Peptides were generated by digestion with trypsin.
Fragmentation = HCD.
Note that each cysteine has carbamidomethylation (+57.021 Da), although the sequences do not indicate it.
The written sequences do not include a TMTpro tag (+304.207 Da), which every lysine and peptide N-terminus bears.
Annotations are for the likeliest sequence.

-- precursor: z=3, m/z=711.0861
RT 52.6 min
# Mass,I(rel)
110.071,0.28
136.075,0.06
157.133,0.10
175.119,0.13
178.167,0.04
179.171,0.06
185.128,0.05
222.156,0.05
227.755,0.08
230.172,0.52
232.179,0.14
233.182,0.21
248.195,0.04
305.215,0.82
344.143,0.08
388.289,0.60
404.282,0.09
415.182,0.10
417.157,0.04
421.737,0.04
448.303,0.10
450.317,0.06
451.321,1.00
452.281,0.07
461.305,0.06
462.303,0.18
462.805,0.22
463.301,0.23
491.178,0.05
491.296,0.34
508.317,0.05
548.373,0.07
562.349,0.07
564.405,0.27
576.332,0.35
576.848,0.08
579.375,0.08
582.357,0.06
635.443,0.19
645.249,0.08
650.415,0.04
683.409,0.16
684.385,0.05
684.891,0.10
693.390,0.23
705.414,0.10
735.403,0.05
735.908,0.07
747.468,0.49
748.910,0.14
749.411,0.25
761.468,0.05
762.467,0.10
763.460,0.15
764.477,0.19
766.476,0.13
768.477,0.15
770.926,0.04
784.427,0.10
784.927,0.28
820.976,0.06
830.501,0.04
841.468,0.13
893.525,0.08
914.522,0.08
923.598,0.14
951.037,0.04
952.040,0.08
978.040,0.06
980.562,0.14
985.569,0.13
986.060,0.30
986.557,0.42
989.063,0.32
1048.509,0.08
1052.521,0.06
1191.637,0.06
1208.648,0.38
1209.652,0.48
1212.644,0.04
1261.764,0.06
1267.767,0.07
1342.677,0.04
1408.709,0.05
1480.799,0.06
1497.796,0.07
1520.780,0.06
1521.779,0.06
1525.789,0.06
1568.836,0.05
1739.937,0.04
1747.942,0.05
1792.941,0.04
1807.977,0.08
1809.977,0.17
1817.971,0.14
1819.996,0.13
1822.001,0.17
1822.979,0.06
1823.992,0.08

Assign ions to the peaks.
{"y1": 451.32, "y2": 564.41, "y3": 635.44, "y4": 764.48, "y5": 893.53, "y6": 980.56, "y8": 1208.65, "y9^2": 820.98, "b1": 491.30, "b2": 923.60, "b2^2": 462.30, "b6^2": 684.39, "b7^2": 748.91, "b8^2": 784.43, "y8-NH3": 1191.64, "a1": 463.30, "prec-NH3^3": 705.41, "tag ion": 305.22, "b7^2 iso1": 749.41, "y8 iso1": 1209.65}

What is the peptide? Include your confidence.
WKPMSEEAIK
Estimated confidence: high, 99%
Alternatives: none in contention